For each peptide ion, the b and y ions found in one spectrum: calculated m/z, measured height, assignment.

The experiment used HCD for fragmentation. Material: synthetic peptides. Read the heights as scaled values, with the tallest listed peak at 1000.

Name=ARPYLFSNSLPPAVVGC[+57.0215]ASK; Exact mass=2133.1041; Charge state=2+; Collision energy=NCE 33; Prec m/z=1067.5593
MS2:
• 147.113;253 y_1
• 234.145;295 y_2
• 305.182;214 y_3
• 465.213;252 y_4
• 522.234;613 y_5
• 621.302;296 y_6
• 720.371;180 y_7
• 985.514;1000 y_10
• 1036.521;206 b_9
• 1149.605;960 b_10
END

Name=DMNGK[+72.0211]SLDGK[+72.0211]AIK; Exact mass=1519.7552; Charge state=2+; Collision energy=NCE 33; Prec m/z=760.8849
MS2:
• 147.113;228 y_1
• 247.075;244 b_2
• 260.197;92 y_2
• 331.234;198 y_3
• 361.118;76 b_3
• 418.139;140 b_4
• 531.350;47 y_4
• 588.372;388 y_5
• 703.398;333 y_6
• 816.483;191 y_7
• 903.515;1000 y_8
• 1103.631;134 y_9
• 1160.652;256 y_10
• 1274.695;84 y_11
END

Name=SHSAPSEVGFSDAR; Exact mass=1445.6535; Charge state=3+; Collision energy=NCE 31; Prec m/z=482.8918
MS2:
• 175.119;306 y_1
• 181.095;9 y_3(2+)
• 225.098;155 b_2
• 246.156;497 y_2
• 284.130;21 b_6(2+)
• 298.145;71 y_5(2+)
• 312.130;33 b_3
• 326.656;38 y_6(2+)
• 348.651;18 b_7(2+)
• 361.183;112 y_3
• 376.190;10 y_7(2+)
• 383.167;239 b_4
• 398.185;34 b_8(2+)
• 426.696;23 b_9(2+)
• 448.215;322 y_4
• 480.220;14 b_5
• 567.252;31 b_6
• 595.283;196 y_5
• 611.789;30 y_12(2+)
• 652.305;1000 y_6
• 696.295;380 b_7
• 751.373;112 y_7
• 795.363;130 b_8
• 852.385;75 b_9
• 880.416;6 y_8
END

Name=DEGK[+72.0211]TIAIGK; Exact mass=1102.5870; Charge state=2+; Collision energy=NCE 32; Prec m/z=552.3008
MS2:
• 147.113;281 y_1
• 204.134;1000 y_2
• 245.077;617 b_2
• 302.098;107 b_3
• 317.218;296 y_3
• 388.255;481 y_4
• 401.755;66 y_7(2+)
• 430.266;69 y_8(2+)
• 494.787;12 y_9(2+)
• 501.340;220 y_5
• 502.214;53 b_4
• 602.387;781 y_6
• 603.262;26 b_5
• 716.346;40 b_6
• 787.383;60 b_7
• 802.503;91 y_7
• 859.525;578 y_8
• 900.467;20 b_8
END

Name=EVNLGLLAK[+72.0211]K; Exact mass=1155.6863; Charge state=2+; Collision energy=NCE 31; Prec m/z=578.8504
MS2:
• 147.113;1000 y_1
• 229.118;777 b_2
• 343.161;389 b_3
• 347.229;305 y_2
• 418.266;413 y_3
• 456.245;15 b_4
• 505.798;35 b_9(2+)
• 514.329;8 y_9(2+)
• 531.350;285 y_4
• 644.434;91 y_5
• 701.456;958 y_6
• 814.540;146 y_7
• 928.583;275 y_8
END

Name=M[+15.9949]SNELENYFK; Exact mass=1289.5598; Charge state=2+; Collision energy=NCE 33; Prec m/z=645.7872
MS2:
• 147.113;718 y_1
• 235.075;702 b_2
• 294.181;783 y_2
• 349.118;225 b_3
• 457.245;369 y_3
• 478.160;237 b_4
• 571.287;766 y_4
• 700.330;1000 y_5
• 813.414;947 y_6
• 942.457;407 y_7
• 1056.500;588 y_8
• 1143.532;438 y_9
END

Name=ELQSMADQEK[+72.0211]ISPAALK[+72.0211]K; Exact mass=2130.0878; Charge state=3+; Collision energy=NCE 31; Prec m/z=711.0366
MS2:
• 147.113;383 y_1
• 243.134;162 b_2
• 347.229;252 y_2
• 350.224;314 y_6(2+)
• 371.193;205 b_3
• 450.282;47 y_8(2+)
• 458.225;279 b_4
• 460.313;161 y_3
• 531.350;135 y_4
• 589.265;41 b_5
• 602.387;137 y_5
• 660.302;115 b_6
• 699.440;437 y_6
• 775.329;209 b_7
• 786.472;1000 y_7
• 880.959;103 y_15(2+)
• 899.556;424 y_8
• 1032.430;135 b_9
END

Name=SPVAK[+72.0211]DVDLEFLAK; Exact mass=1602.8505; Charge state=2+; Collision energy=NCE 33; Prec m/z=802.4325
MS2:
• 147.113;288 y_1
• 185.092;1000 b_2
• 218.150;372 y_2
• 284.160;857 b_3
• 331.234;230 y_3
• 355.198;585 b_4
• 478.302;454 y_4
• 555.314;178 b_5
• 607.345;165 y_5
• 670.341;148 b_6
• 720.429;307 y_6
• 758.917;96 y_13(2+)
• 769.409;81 b_7
• 835.456;265 y_7
• 884.436;98 b_8
• 934.524;289 y_8
• 997.520;102 b_9
• 1049.551;789 y_9
• 1126.563;193 b_10
• 1249.667;617 y_10
• 1273.631;73 b_11
• 1320.705;939 y_11
• 1419.773;193 y_12
END

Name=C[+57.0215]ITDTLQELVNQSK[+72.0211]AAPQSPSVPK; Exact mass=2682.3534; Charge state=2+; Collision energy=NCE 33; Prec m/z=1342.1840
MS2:
• 147.113;103 y_1
• 244.166;642 y_2
• 430.266;102 y_4
• 527.319;438 y_5
• 614.351;232 y_6
• 839.462;1000 y_8
• 910.499;192 y_9
• 981.536;141 y_10
• 1268.684;112 y_12
• 1510.786;89 y_14
END

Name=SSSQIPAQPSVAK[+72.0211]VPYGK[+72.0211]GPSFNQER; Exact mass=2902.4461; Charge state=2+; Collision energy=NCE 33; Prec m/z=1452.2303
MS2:
• 175.071;51 b_2
• 175.119;53 y_1
• 390.162;180 b_4
• 503.246;113 b_5
• 546.263;35 y_4
• 799.394;54 b_8
• 877.416;48 y_7
• 934.438;143 y_8
• 1191.575;48 y_10
• 1354.639;46 y_11
• 1408.714;128 y_25(2+)
• 1451.691;1000 y_12
• 1550.760;93 y_13
• 1821.913;71 y_15
END

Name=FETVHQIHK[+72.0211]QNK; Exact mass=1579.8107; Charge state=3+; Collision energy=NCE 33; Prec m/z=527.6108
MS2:
• 147.113;110 y_1
• 261.156;238 y_2
• 277.118;461 b_2
• 363.698;60 y_5(2+)
• 378.166;98 b_3
• 389.214;99 y_3
• 484.270;45 y_7(2+)
• 552.799;1000 y_8(2+)
• 589.330;296 y_4
• 602.333;228 y_9(2+)
• 652.857;630 y_10(2+)
• 717.378;377 y_11(2+)
• 726.389;370 y_5
• 839.473;303 y_6
• 967.532;349 y_7
• 1104.591;138 y_8
END

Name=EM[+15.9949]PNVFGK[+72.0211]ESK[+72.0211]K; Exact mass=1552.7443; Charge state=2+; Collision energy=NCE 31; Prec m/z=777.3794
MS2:
• 147.113;59 y_1
• 277.085;64 b_2
• 347.229;22 y_2
• 434.261;41 y_3
• 563.304;42 y_4
• 587.249;3 b_5
• 639.340;139 y_10(2+)
• 712.858;6 y_11(2+)
• 734.318;2 b_6
• 763.420;1000 y_5
• 820.441;44 y_6
• 967.509;98 y_7
• 1066.578;22 y_8
• 1120.498;2 b_9
• 1180.621;11 y_9
• 1207.530;1 b_10
• 1277.674;81 y_10
END

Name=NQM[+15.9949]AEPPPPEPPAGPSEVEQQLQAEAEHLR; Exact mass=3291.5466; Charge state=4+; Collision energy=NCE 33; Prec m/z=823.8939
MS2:
• 175.119;211 y_1
• 243.109;83 b_2
• 288.203;68 y_2
• 390.144;152 b_3
• 425.262;155 y_3
• 461.181;77 b_4
• 554.305;53 y_4
• 590.224;404 b_5
• 625.342;229 y_5
• 687.277;345 b_6
• 729.366;66 y_20(3+)
• 754.384;218 y_6
• 784.329;99 b_7
• 825.421;395 y_7
• 953.480;439 y_8
• 1045.019;249 y_19(2+)
• 1066.564;302 y_9
• 1093.545;1000 y_20(2+)
• 1107.478;51 b_10
• 1194.623;87 y_10
• 1255.120;58 y_23(2+)
• 1322.681;83 y_11
• 1451.724;99 y_12
END